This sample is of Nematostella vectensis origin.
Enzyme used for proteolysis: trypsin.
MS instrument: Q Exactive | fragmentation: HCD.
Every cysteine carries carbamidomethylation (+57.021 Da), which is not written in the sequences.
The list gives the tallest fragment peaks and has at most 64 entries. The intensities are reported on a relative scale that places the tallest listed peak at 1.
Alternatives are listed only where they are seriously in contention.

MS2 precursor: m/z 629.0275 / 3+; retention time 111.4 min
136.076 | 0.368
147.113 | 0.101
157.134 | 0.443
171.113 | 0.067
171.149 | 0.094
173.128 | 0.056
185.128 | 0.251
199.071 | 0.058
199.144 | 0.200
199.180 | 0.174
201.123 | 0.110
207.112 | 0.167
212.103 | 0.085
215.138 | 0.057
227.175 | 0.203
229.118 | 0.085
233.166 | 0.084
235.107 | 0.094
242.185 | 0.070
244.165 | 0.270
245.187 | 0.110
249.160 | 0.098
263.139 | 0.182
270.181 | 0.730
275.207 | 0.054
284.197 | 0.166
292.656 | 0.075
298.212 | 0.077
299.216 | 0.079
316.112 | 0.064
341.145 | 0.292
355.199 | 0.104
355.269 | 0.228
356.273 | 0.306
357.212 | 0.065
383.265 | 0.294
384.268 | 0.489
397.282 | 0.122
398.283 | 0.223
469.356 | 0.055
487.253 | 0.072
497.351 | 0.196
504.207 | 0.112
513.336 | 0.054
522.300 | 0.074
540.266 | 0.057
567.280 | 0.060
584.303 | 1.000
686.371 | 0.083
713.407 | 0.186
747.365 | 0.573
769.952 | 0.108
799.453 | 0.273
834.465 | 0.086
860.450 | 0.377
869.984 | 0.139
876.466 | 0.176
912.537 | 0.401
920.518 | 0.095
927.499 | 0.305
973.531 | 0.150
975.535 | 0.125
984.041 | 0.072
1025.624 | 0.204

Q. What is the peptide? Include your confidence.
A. LKDLESLLILYPNEPK
Certainty: near certain, 99%

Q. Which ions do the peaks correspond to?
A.
- imm Y, 136.076
- y1, 147.113
- b2, 242.185
- y2, 244.165
- y5²⁺, 292.656
- internal PNE, 341.145
- y3-H2O, 355.199
- b3, 357.212
- y4, 487.253
- internal YPNE, 504.207
- y5-NH3, 567.280
- y5, 584.303
- b6, 686.371
- y6, 747.365
- b7, 799.453
- y7, 860.450
- b15²⁺, 869.984
- b8, 912.537
- y8, 973.531
- b9, 1025.624
Looks chimeric with: IGLVDAITTDLK/2 at m/z 629.87, with b2 171.113, b3 284.197, b4 383.265, y8 876.466, y9 975.535